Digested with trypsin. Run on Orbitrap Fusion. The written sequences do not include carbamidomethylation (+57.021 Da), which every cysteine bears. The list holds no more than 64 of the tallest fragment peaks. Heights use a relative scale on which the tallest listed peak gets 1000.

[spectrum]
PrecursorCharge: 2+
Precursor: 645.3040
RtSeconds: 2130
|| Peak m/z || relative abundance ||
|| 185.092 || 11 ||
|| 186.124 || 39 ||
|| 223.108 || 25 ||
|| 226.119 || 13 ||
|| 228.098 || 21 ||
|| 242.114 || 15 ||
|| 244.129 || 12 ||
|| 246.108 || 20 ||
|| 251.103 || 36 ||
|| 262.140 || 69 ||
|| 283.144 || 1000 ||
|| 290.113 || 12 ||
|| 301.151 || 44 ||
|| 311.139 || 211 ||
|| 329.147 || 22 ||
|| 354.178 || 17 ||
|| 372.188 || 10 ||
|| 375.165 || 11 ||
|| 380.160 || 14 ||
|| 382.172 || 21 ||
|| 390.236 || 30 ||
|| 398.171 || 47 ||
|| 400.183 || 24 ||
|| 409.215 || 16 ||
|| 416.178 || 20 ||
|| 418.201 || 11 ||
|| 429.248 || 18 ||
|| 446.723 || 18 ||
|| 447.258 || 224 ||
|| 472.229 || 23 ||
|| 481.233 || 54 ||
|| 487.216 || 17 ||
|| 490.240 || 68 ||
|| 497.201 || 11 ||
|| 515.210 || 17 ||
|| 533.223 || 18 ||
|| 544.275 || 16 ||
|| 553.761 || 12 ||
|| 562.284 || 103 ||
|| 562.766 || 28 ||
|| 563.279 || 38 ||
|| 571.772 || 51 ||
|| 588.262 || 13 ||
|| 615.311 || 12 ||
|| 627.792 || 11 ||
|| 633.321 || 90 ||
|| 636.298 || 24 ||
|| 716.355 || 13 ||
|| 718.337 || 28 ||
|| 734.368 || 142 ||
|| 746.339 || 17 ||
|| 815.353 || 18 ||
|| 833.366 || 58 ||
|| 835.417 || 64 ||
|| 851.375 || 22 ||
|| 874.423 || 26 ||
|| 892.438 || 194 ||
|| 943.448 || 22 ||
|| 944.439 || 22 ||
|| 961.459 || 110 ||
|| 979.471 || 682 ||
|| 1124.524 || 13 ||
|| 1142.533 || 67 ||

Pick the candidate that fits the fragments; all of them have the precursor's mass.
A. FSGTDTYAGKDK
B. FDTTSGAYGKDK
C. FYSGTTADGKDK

Chosen: C (FYSGTTADGKDK).

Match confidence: almost certain
Fragment ions:
* 186.124 = internal GK
* 223.108 = internal YS-CO
* 228.098 = internal SGT-H2O
* 244.129 = y2-H2O
* 246.108 = internal SGT
* 251.103 = internal YS
* 262.140 = y2
* 283.144 = a2
* 301.151 = internal DGK
* 311.139 = b2
* 372.188 = internal ADGK
* 380.160 = b3-H2O
* 390.236 = y3
* 398.171 = b3
* 416.178 = internal DGKD
* 429.248 = y4-H2O
* 446.723 = y9²⁺
* 447.258 = y4
* 481.233 = y10-H2O²⁺
* 490.240 = y10²⁺
* 544.275 = y5-H2O
* 562.284 = y5
* 562.766 = y11-H2O²⁺
* 571.772 = y11²⁺
* 615.311 = y6-H2O
* 633.321 = y6
* 636.298 = p-H2O²⁺
* 716.355 = y7-H2O
* 734.368 = y7
* 835.417 = y8
* 874.423 = y9-H2O
* 892.438 = y9
* 961.459 = y10-H2O
* 979.471 = y10
* 1124.524 = y11-H2O
* 1142.533 = y11